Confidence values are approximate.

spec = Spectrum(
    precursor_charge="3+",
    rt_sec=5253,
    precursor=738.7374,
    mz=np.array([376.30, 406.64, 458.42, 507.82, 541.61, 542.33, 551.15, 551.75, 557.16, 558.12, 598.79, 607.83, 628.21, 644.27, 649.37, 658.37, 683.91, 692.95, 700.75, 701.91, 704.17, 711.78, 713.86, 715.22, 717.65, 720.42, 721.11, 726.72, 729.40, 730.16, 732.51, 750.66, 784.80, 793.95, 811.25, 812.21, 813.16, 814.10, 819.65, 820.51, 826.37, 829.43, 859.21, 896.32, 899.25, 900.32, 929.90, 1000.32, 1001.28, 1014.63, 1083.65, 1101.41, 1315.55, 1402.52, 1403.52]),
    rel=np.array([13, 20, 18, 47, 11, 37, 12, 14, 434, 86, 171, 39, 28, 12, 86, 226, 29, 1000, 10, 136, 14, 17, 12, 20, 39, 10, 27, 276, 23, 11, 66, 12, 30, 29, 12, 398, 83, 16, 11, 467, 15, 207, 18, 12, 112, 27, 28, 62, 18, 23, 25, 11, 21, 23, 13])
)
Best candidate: [TMT6plex]-LAIQEMVSLTSPSAPPTSR - high
Chemical formula: C93[13C]4H165N24[15N]O31S | Calculated mass: 2213.1929 Da
Peak labels: 507.82 b7^2, 557.16 y5, 558.12 y5 13C, 598.79 b9-H2O^2, 607.83 b9^2, 628.21 y6, 649.37 b10-H2O^2, 658.37 b10^2, 692.95 b11-H2O^2, 701.91 b11^2, 784.80 b13-H2O^2, 793.95 b13^2, 812.21 y8, 813.16 y8 13C, 820.51 b14-H2O^2, 829.43 b14^2, 899.25 y9, 900.32 y9 13C, 1000.32 y10, 1001.28 y10 13C, 1014.63 b7, 1083.65 b8-H2O, 1315.55 b10, 1402.52 b11, 1403.52 b11 13C

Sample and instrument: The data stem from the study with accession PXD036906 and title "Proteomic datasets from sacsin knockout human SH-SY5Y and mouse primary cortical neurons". Sample species: Mus musculus. Proteolysis: trypsin. Fragmentation = CID. MS2 resolution: low (0.5 m/z tolerance).